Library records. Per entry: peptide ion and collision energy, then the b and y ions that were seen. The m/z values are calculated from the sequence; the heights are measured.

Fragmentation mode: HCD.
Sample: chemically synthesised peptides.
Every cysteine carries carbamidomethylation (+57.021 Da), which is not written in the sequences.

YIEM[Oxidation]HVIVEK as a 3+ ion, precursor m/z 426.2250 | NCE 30
147.1128 100 y1
276.1554 64 y2
277.1547 25 b2
345.6494 4 b5^2+
362.7213 48 y6^2+
375.2238 58 y3
436.2390 35 y7^2+
488.3079 66 y4
500.7602 35 y8^2+
501.2599 17 b8^2+
557.3022 54 y9^2+
587.3763 47 y5
690.2916 5 b5
724.4352 61 y6
789.3600 4 b6
871.4706 7 y7
1000.5132 6 y8
1001.5125 4 b8

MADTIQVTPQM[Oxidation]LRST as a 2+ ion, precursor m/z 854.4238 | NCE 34
104.0524 23 imm M
203.0849 47 b2
318.1118 44 b3
419.1595 68 b4
476.2827 12 y4
532.2435 12 b5
848.4294 100 y7
949.4772 82 y8
1048.5455 40 y9
1176.6041 51 y10

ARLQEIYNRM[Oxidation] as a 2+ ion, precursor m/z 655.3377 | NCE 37
166.0532 25 y1
228.1455 31 b2
299.6690 5 b5^2+
341.2296 13 b3
356.2110 3 b6^2+
436.1973 3 y3
469.2881 14 b4
572.8147 39 b9^2+
598.3307 100 b5
599.2606 7 y4
711.4148 69 b6
841.3873 10 y6
874.4781 43 b7
969.4459 3 y7
988.5211 33 b8
1082.5299 5 y8

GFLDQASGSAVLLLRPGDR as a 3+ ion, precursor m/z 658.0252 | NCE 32
175.1190 19 y1
205.0972 33 b2
300.6642 1 y5^2+
318.1812 9 b3
413.7483 1 y7^2+
433.2082 6 b4
444.2201 9 y4
470.2903 2 y8^2+
519.8246 3 y9^2+
555.3431 4 y10^2+
561.2667 1 b5
598.8591 7 y11^2+
600.3212 1 y5
627.3699 34 y12^2+
632.3038 2 b6
670.8859 92 y13^2+
706.4044 100 y14^2+
770.4337 57 y15^2+
827.9472 88 y16^2+
884.4892 25 y17^2+